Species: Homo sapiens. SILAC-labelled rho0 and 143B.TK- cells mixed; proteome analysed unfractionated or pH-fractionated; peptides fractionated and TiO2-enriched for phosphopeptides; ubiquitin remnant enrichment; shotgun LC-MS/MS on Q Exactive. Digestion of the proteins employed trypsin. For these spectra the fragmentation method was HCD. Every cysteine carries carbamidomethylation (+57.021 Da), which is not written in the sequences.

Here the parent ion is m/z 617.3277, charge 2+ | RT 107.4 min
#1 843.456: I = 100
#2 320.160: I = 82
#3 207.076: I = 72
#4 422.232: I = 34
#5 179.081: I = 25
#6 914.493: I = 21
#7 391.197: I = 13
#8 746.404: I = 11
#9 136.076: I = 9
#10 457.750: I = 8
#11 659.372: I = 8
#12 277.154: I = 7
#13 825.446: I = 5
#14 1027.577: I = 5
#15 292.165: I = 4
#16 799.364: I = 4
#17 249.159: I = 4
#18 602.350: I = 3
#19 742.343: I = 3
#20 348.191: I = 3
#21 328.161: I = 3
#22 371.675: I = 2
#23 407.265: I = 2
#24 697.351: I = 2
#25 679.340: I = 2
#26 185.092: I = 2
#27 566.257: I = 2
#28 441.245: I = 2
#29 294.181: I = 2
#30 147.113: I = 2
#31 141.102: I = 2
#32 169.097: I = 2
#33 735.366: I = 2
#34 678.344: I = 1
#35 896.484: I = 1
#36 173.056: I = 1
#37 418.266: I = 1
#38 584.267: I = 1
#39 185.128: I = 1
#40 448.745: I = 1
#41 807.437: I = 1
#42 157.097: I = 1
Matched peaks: {"147.113": "y1 +K", "418.266": "y4 +GTL", "602.350": "y6 +PS", "659.372": "y7 +G", "746.404": "y8 +S", "843.456": "y9 +P", "422.232": "y9++", "914.493": "y10 +A", "457.750": "y10++", "1027.577": "y11 +L", "207.076": "b1 +[+43.0058]-Y", "320.160": "b2 +L", "391.197": "b3 +A", "825.446": "y9-H2O", "896.484": "y10-H2O", "448.745": "y10-H2O++", "179.081": "a1", "292.165": "a2", "141.102": "int. AP-CO", "157.097": "int. PS-CO", "169.097": "int. AP", "185.092": "int. PS", "185.128": "int. LA", "136.076": "Imm-Y"}
Leading candidate: [+43.0058]-YLAPSGPSGTLK (prob. 0.99)
Molecular formula: C55H88N14O18 | Monoisotopic mass: 1232.6401 Da | Mass error: +0.6 ppm | Share of listed intensity explained: 90% | Bonds covered: 8 of 11 | Source protein: Fascin (FSCN1, Q16658) | Species: Homo sapiens | Measured neutral mass: 1232.641 Da | Order not fixed by the main ion series: P7-S8, G9-L11